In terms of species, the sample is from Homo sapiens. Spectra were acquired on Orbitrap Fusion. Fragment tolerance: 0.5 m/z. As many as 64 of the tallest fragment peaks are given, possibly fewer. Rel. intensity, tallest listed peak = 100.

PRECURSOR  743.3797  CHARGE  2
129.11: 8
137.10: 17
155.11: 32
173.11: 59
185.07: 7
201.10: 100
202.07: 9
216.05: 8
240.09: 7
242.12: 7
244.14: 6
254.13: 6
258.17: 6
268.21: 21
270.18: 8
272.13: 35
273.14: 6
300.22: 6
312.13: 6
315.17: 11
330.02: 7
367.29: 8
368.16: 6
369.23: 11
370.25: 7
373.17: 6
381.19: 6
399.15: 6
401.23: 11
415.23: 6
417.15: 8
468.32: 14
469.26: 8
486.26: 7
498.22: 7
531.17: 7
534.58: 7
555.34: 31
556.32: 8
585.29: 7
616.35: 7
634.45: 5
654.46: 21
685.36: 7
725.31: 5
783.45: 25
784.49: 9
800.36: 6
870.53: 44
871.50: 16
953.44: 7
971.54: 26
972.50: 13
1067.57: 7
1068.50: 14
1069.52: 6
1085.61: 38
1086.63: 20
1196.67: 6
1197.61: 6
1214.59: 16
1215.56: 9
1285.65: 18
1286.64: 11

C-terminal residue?
Lysine, i.e. K.

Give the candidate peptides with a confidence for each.
AEAENTSEVSTVLK(+8) - confident, 99%

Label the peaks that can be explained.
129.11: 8 ?
137.10: 17 y1-H2O
155.11: 32 y1
173.11: 59 a2
185.07: 7 ?
201.10: 100 b2
202.07: 9 ?
216.05: 8 ?
240.09: 7 ?
242.12: 7 ?
244.14: 6 a3
254.13: 6 b3-H2O
258.17: 6 ?
268.21: 21 y2
270.18: 8 ?
272.13: 35 b3
273.14: 6 ?
300.22: 6 ?
312.13: 6 ?
315.17: 11 ?
330.02: 7 ?
367.29: 8 y3
368.16: 6 ?
369.23: 11 ?
370.25: 7 ?
373.17: 6 a4
381.19: 6 ?
399.15: 6 ?
401.23: 11 b4
415.23: 6 ?
417.15: 8 ?
468.32: 14 y4
469.26: 8 ?
486.26: 7 y9++
498.22: 7 b5-NH3
531.17: 7 ?
534.58: 7 ?
555.34: 31 y5
556.32: 8 y5 iso1
585.29: 7 ?
616.35: 7 b6
634.45: 5 ?
654.46: 21 y6
685.36: 7 b7-H2O
725.31: 5 ?
783.45: 25 y7
784.49: 9 y7 iso1
800.36: 6 ?
870.53: 44 y8
871.50: 16 y8 iso1
953.44: 7 ?
971.54: 26 y9
972.50: 13 y9 iso1
1067.57: 7 y10-H2O
1068.50: 14 y10-NH3
1069.52: 6 y10-NH3 iso1
1085.61: 38 y10
1086.63: 20 y10 iso1
1196.67: 6 y11-H2O
1197.61: 6 y11-NH3
1214.59: 16 y11
1215.56: 9 y11 iso1
1285.65: 18 y12
1286.64: 11 y12 iso1

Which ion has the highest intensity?
It is b2 at m/z 201.10: the first 2 residues (AE), charge 1+.

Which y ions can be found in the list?
y1, y2, y3, y4, y5, y6, y7, y8, y9, y10, y11 and y12.

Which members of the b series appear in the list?
b2, b3, b4 and b6.

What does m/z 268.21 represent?
The peak at m/z 268.21 belongs to y2, i.e. the last 2 residues (LK), charge 1+.